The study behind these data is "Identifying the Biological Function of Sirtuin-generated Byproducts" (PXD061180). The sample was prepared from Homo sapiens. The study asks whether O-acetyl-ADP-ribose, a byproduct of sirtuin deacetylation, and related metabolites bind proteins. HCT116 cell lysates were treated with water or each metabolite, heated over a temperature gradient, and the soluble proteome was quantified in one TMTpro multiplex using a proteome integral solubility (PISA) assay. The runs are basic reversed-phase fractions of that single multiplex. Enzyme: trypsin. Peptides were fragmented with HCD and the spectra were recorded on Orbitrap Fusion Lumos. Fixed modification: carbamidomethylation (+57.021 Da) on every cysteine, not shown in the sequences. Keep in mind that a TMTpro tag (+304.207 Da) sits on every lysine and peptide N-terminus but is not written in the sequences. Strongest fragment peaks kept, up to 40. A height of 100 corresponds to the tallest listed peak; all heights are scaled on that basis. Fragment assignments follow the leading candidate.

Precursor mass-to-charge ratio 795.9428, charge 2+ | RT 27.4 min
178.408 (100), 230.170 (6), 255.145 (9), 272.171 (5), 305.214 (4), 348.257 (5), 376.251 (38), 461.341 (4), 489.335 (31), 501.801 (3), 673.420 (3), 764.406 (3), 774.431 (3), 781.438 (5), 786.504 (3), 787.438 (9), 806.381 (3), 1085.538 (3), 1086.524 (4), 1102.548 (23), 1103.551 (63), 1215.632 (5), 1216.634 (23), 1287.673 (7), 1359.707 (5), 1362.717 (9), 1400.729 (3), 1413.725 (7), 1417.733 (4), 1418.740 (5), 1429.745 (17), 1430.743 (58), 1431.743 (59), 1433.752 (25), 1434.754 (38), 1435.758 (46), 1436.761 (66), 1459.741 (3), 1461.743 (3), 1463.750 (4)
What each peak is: y2 (272.171), y11 (1102.548), y12 (1215.632), b1 (376.251), b2 (489.335), b4 (673.420), b5 (786.504), y2-17 (255.145), a1 (348.257), a2 (461.341), cleaved tag (305.214)
Leading candidate: ALPSLNTGSSSPR (90%)
Modified residues: only the fixed ones
Chemical formula: C61[13C]7H116N18[15N]2O23
Calculated monoisotopic mass: 1589.8698 Da
Share of listed intensity explained: 18%
Backbone bonds with an ion: 5 of 12
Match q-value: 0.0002
Measured neutral mass: 1589.871 Da